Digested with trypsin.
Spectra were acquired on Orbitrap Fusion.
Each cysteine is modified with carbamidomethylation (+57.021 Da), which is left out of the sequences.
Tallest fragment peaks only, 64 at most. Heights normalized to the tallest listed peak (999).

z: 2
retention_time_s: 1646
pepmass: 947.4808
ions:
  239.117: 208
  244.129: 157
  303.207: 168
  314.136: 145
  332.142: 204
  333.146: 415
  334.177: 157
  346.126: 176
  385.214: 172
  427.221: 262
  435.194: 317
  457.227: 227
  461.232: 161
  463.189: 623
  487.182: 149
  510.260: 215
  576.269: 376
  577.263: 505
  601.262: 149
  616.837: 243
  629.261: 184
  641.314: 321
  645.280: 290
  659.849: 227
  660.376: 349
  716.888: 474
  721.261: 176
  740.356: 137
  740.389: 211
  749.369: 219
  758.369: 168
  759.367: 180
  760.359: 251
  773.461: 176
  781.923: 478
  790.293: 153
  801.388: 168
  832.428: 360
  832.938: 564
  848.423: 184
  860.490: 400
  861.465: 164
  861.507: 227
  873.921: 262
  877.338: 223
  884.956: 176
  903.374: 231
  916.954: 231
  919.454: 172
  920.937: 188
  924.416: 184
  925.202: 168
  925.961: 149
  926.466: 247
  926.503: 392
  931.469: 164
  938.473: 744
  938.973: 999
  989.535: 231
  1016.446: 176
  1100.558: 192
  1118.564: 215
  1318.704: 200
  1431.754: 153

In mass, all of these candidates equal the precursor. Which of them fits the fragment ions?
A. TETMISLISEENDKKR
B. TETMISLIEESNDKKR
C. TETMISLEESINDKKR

C, sequence TETMISLEESINDKKR. Matches among the b and y ions: 10 for A, 10 for B and 13 for C.

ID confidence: 0.99
Peak assignments: [(938.973, "precursor-NH3++"), (938.473, "precursor-H2O++"), (463.189, "b4"), (781.923, "y13++"), (860.490, "y7"), (576.269, "b5"), (832.428, "y14++"), (660.376, "y5"), (645.280, "b6-H2O"), (989.535, "y8"), (659.849, "y11++"), (1118.564, "y9"), (332.142, "b3"), (1318.704, "y11"), (1100.558, "y9-H2O"), (773.461, "y6"), (1016.446, "b9-H2O"), (758.369, "b7-H2O"), (1431.754, "y12"), (314.136, "b3-H2O")]